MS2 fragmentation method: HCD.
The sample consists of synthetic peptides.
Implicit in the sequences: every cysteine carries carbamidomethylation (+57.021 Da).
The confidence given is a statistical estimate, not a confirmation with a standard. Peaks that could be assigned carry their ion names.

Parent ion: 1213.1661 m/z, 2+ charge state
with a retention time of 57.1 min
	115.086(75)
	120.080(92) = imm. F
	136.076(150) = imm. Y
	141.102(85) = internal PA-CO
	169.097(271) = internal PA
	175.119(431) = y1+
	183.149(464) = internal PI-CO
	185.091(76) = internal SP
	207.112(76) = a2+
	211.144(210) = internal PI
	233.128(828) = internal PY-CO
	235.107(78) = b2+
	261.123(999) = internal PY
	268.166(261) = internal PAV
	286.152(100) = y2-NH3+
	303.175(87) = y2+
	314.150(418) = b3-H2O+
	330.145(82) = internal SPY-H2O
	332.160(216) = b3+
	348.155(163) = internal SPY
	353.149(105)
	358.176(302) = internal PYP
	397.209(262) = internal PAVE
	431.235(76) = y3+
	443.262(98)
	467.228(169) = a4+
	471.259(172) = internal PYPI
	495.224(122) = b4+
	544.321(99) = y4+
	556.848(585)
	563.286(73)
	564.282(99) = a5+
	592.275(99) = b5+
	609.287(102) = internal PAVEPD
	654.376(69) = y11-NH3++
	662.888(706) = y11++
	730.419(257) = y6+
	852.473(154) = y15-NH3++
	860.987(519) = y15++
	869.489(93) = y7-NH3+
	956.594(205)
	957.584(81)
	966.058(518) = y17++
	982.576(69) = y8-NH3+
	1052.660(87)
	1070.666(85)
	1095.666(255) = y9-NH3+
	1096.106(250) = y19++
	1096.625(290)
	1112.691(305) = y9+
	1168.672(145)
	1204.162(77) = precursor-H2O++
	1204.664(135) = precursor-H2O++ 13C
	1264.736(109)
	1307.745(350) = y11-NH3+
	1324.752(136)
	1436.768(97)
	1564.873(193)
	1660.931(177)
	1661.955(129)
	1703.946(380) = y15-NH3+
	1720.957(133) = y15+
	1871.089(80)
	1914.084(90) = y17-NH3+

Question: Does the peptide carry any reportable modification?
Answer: None to report.

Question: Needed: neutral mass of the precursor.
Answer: The calculation (m/z − 1.00728) × 2 returns 2424.318 Da.

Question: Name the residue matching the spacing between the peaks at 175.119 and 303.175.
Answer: The two peaks differ by 128.056; this matches glutamine (Q), residue mass 128.059.

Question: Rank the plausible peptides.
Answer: FSPYPIPAVEPDLLRSVLQQR
P(correct): 99%

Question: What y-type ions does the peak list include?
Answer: y1, y2, y3, y4, y6, y9, y11, y15, y17 and y19.

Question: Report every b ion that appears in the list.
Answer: b2, b3, b4 and b5.

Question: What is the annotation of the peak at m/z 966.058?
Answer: m/z: 966.058 | Ion: y17++ | Description: the last 17 residues (PIPAVEPDLLRSVLQQR), charge 2+

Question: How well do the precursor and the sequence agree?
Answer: The deviation from the calculated m/z of 1213.1655 is +0.5 ppm.